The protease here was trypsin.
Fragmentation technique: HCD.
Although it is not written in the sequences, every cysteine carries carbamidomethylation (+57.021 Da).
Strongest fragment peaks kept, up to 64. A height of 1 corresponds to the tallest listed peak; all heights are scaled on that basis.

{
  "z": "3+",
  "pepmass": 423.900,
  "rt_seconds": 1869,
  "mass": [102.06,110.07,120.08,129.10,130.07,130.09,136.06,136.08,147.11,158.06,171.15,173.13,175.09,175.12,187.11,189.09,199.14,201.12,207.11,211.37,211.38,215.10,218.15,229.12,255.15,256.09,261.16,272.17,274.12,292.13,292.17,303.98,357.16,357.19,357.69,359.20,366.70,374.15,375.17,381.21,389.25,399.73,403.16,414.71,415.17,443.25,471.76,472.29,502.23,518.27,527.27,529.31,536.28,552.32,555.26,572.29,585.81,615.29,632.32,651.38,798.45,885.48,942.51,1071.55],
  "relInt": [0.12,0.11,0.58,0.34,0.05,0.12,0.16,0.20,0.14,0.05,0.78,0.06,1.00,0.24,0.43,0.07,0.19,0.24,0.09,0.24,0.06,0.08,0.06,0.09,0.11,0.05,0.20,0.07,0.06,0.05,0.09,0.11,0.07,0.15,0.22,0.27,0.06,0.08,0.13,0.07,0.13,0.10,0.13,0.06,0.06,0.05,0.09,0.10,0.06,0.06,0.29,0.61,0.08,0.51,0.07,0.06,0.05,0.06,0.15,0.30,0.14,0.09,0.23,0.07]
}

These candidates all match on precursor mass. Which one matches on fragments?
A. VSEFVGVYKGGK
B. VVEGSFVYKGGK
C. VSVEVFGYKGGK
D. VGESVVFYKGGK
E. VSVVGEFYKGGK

B.

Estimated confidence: very strong
What each peak is: 147.11 = y1, 261.16 = y3, 389.25 = y4, 552.32 = y5, 651.38 = y6, 798.45 = y7, 399.73 = y7++, 885.48 = y8, 443.25 = y8++, 942.51 = y9, 471.76 = y9++, 1071.55 = y10, 536.28 = y10++, 585.81 = y11++, 199.14 = b2, 129.10 = y1-H2O, 130.09 = y1-NH3, 187.11 = y2-NH3, 527.27 = y10-H2O++, 171.15 = a2, 201.12 = internal VE-CO, 229.12 = internal VE, 274.12 = internal GSF-H2O, 292.13 = internal GSF, 292.17 = internal YK, 102.06 = Imm-E, 120.08 = Imm-F, 136.08 = Imm-Y